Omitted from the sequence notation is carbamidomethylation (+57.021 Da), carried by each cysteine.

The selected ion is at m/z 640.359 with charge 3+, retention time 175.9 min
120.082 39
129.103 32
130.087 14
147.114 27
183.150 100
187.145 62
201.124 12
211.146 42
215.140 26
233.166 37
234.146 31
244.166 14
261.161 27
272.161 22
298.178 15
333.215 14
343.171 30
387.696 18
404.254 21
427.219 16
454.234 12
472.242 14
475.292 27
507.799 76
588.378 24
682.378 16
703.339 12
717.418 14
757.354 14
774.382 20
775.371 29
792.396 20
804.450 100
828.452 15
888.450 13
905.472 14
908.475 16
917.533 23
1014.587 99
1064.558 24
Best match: IFASNTSALPISEIAAVSK 99%
Organism: Homo sapiens | Measured neutral mass: 1918.055 Da
Annotated peaks:
y1: 147.114
y2: 234.146
y3: 333.215
y4: 404.254
y5: 475.292
y6: 588.378
y7: 717.418
y8: 804.450
y9: 917.533
y10: 1014.587
y10++: 507.799
b2: 261.161
b8: 792.396
b9: 905.472
y1-H2O: 129.103
y1-NH3: 130.087
b7-H2O: 703.339
b8-H2O: 774.382
b8-NH3: 775.371
b9-NH3: 888.450
a2: 233.166
internal LP-CO: 183.150
internal IS: 201.124
internal LP: 211.146
internal SAL: 272.161
internal PIS: 298.178
internal PISE: 427.219
immonium F: 120.082

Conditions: Species sampled: Homo sapiens. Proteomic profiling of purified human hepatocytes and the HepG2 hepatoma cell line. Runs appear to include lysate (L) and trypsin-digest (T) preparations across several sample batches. Sample details: method: Q Exactive, LC-MS/MS. The technique used to fragment the peptides was HCD.